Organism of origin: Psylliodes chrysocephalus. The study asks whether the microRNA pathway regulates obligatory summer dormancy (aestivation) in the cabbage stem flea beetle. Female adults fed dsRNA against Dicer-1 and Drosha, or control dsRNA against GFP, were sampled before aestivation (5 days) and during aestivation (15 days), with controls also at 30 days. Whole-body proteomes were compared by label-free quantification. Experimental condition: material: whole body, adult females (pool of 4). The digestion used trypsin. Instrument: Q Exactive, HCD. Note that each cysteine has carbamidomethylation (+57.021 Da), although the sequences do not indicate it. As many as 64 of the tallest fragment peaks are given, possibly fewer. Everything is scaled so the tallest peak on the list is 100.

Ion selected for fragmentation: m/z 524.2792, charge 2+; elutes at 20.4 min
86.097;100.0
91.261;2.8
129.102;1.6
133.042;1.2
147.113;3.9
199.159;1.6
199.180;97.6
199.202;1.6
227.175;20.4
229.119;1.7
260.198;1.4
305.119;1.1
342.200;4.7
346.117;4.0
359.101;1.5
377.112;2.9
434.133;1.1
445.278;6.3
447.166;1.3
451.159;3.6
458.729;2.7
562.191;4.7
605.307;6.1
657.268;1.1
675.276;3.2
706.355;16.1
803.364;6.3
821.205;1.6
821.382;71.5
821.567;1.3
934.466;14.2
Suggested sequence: IIDTCGQIK 0.99
Mods: only the fixed ones; Elemental formula: C44H78N12O15S; Matched intensity: 94%; Cleavages seen: 7 of 8; Neutral mass: 1046.544 Da
Peaks accounted for:
86.097;100.0 (immonium L/I)
91.261;2.8 (n/a)
129.102;1.6 (y1-H2O)
133.042;1.2 (immonium C(cam))
147.113;3.9 (y1)
199.159;1.6 (n/a)
199.180;97.6 (a2)
199.202;1.6 (n/a)
227.175;20.4 (b2)
229.119;1.7 (int(ID))
260.198;1.4 (y2)
305.119;1.1 (n/a)
342.200;4.7 (b3)
346.117;4.0 (int(CGQ))
359.101;1.5 (int(DTC-H2O))
377.112;2.9 (int(DTC))
434.133;1.1 (int(DTCG))
445.278;6.3 (y4)
447.166;1.3 (int(TCGQ))
451.159;3.6 (n/a)
458.729;2.7 (y8-H2O^2)
562.191;4.7 (n/a)
605.307;6.1 (y5)
657.268;1.1 (n/a)
675.276;3.2 (n/a)
706.355;16.1 (y6)
803.364;6.3 (y7-H2O)
821.205;1.6 (n/a)
821.382;71.5 (y7)
821.567;1.3 (n/a)
934.466;14.2 (y8)